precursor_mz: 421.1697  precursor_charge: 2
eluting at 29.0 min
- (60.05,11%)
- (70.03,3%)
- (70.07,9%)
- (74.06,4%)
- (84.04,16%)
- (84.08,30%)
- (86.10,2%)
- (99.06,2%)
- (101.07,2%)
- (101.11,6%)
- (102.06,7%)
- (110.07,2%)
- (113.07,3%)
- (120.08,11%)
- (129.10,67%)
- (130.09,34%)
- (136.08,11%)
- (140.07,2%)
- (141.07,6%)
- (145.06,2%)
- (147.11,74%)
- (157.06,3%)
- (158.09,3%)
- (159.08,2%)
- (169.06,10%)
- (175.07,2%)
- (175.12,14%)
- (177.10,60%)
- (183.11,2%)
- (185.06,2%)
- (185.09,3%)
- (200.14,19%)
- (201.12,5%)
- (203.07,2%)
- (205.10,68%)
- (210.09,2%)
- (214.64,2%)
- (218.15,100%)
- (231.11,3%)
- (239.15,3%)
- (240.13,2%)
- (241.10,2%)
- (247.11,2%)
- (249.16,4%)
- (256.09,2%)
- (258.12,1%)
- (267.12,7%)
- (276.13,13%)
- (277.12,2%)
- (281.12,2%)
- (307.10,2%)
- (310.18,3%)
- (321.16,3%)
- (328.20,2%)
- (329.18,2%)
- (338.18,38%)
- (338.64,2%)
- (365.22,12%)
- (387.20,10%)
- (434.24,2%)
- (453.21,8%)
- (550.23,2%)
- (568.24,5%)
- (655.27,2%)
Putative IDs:
1) EGSDDYR (0.90)
Molecular formula: C33H48N10O16
Precursor mass error: -0.2 ppm
Intensity explained: 18%
Cleavages seen: 5 of 6
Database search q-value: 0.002
Neutral mass: 840.325 Da
Ion assignments:
imm(S)	60.05
imm(E-H2O)	84.04
a_1	102.06
imm(Y)	136.08
y_1-NH3	158.09
a_2	159.08
b_2-H2O	169.06
y_1	175.12
b_3-H2O	256.09
y_2-NH3	321.16
y_2	338.18
y_3	453.21
y_4-H2O	550.23
y_4	568.24
y_5	655.27

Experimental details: Source organism: Staphylococcus aureus. Sample conditions: strain: SA191REV (sequence type 239); material: cells; medium: LB. The protease used was trypsin. The measurements were made on Q Exactive HF.